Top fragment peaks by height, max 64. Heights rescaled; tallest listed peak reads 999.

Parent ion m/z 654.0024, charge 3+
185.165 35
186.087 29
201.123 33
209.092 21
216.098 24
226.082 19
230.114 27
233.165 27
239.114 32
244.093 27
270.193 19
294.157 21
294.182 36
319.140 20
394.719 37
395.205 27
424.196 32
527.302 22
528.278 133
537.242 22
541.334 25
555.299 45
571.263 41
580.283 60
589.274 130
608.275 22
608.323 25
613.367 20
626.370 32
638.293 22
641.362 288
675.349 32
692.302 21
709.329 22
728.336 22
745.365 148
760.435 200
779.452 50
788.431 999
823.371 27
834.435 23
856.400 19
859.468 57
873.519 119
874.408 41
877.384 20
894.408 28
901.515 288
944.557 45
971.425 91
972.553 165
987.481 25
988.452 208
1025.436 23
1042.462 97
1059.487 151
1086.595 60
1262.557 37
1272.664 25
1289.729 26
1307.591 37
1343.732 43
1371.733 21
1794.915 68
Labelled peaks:
ion	m/z
y5+	589.274
y7+	745.365
y8+	874.408
y9+	988.452
y10+	1059.487
b2+	270.193
b4+	528.278
b5+	641.362
b6+	788.431
b6++	394.719
b7+	901.515
b8+	972.553
b9+	1086.595
b10++	608.323
b11+	1272.664
b12+	1371.733
b16+	1794.915
y5-H2O+	571.263
y7-NH3+	728.336
y8-H2O+	856.400
y9-NH3+	971.425
y10-NH3+	1042.462
a5+	613.367
a6+	760.435
a7+	873.519
a8+	944.557
a12+	1343.732
internal AN	186.087
internal NE-CO	216.098
internal NE-H2O	226.082
internal HT	239.114
internal NE	244.093
internal GVH	294.157
internal GVHT	395.205
internal HTGQ	424.196
What it could be: {"LREEIFIANEGVHTGQF": 0.99}
Mods: none
Chemical formula: C88H134N24O27
Explained intensity: 81%
Backbone bonds with an ion: 11 of 16
Species: Saccharomyces cerevisiae
Precursor neutral mass: 1958.985 Da
Termini: one end was not made by the enzyme

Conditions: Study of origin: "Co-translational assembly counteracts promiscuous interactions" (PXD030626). Material from Saccharomyces cerevisiae was analysed. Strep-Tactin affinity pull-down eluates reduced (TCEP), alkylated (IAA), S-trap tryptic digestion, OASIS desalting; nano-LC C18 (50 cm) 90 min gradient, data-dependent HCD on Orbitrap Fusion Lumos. Experimental condition: material: affinity pull-down eluate. Proteolytic enzyme: trypsin. Mass spectrometer used: Orbitrap Fusion Lumos. Note that fragments of known charge are reported as if singly charged.